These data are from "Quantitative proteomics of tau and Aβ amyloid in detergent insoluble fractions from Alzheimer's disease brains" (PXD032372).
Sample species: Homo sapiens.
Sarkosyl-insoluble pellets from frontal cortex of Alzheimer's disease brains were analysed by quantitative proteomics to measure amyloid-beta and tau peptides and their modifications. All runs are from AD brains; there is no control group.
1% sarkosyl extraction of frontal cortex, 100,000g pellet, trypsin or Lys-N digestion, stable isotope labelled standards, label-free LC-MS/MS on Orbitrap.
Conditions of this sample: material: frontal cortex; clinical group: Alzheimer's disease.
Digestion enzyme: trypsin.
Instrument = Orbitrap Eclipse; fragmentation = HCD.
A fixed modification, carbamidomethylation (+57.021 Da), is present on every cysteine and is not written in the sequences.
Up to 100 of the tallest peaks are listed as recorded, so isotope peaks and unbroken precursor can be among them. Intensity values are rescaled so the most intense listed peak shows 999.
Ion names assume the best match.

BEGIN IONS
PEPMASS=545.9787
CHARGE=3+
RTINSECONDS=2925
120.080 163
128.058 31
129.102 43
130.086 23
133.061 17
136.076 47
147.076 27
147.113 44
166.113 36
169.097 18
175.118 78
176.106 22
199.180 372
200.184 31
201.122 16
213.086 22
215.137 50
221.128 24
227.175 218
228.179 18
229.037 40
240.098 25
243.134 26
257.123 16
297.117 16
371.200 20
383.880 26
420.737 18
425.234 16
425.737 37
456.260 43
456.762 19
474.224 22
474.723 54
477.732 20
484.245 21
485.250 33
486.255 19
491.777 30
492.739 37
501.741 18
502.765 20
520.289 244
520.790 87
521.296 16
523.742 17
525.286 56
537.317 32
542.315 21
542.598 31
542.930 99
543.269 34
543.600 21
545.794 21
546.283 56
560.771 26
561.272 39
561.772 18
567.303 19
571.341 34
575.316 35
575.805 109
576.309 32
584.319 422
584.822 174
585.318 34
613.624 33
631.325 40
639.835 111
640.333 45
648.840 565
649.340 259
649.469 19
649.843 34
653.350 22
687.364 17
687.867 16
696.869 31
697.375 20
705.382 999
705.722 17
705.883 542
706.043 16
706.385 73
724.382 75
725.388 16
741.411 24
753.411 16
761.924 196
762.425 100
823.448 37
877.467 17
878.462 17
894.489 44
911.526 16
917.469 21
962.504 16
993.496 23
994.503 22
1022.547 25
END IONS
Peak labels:
166.113 → y2++
175.118 → y1
199.180 → a2
200.184 → a2 M+1
215.137 → LE-CO internal
227.175 → b2
228.179 → b2 M+1
243.134 → LE internal
257.123 → QGA internal
420.737 → y7++
456.260 → y8++
456.762 → y8++ M+1
491.777 → y9++
520.289 → y10++
520.790 → y10++ M+1
521.296 → y10++ M+2
525.286 → y4-NH3
542.315 → y4
575.805 → y11-NH3++
576.309 → y11-NH3++ M+1
584.319 → y11++
584.822 → y11++ M+1
585.318 → y11++ M+2
639.835 → y12-H2O++
640.333 → y12-H2O++ M+1
648.840 → y12++
649.340 → y12++ M+1
649.843 → y12++ M+2
653.350 → y5-NH3
696.869 → y13-NH3++
697.375 → y13-NH3++ M+1
705.382 → y13++
705.883 → y13++ M+1
706.385 → y13++ M+2
724.382 → y6-NH3
725.388 → y6-NH3 M+1
741.411 → y6
753.411 → y14-NH3++
761.924 → y14++
762.425 → y14++ M+1
823.448 → y7-NH3
894.489 → y8-NH3
1022.547 → y10-NH3
Rank 1: LLLEQGAAVAQPNRR, 0.99
Formula: C70H122N24O21
Monoisotopic mass: 1634.9216 Da
Error: -4.5 ppm
Matched intensity: 76%
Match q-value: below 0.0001
Neutral mass: 1634.914 Da